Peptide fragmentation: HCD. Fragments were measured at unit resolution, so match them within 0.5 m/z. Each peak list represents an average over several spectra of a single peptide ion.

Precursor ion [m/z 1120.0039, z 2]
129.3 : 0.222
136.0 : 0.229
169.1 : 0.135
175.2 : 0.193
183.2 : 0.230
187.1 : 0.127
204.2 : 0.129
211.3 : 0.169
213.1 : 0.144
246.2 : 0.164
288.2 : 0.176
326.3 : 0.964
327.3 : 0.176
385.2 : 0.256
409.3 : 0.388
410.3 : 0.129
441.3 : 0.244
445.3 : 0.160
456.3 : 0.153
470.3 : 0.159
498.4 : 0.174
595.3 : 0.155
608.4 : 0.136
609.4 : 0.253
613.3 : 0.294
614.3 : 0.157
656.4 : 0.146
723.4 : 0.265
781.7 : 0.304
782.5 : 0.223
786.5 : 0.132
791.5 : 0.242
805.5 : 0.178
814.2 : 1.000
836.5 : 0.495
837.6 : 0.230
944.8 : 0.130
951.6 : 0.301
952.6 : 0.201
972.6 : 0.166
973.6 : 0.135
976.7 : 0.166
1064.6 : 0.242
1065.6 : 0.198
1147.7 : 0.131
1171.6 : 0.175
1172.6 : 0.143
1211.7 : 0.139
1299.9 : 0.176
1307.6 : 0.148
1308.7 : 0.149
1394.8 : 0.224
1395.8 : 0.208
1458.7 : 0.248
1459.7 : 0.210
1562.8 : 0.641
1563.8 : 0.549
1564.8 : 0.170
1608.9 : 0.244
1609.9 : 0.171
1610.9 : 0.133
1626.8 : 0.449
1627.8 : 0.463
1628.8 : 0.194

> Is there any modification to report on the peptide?
Yes, this peptide carries carbamidomethylation on C10 and oxidation on M11.

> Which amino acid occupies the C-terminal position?
R, arginine.

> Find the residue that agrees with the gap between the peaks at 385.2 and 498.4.
Gap of 113.2 observed, consistent with residue mass 113.1 for leucine or isoleucine (L/I).

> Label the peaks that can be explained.
imm(Y) at 136.0, y1 at 175.2, y2 at 246.2, b3 at 288.2, b4 at 385.2, y3 at 409.3, y3 isotope at 410.3, a5 at 470.3, b5 at 498.4, b6-H2O at 595.3, y5 at 609.4, b6 at 613.3, b6 isotope at 614.3, y6 at 723.4, y14++ at 814.2, y7 at 836.5, y7 isotope at 837.6, y8 at 951.6, y8 isotope at 952.6, y17++ at 976.7, y9 at 1064.6, y9 isotope at 1065.6, y10 at 1211.7, y12 at 1458.7, y12 isotope at 1459.7, y14 at 1626.8, y14 isotope at 1627.8

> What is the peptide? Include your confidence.
GDDPLDPASC(+57.02)M(+15.99)LDLNSIYAR (prob. 0.99)

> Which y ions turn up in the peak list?
y1, y2, y3, y5, y6, y7, y8, y9, y10, y12, y14 and y17.

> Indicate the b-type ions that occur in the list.
b3, b4, b5 and b6.

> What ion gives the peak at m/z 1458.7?
m/z 1458.7 is due to y12, that is, the last 12 residues (SCMLDLNSIYAR), charge 1+.

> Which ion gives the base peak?
m/z 814.2 is due to y14++, that is, the last 14 residues (PASCMLDLNSIYAR), charge 2+.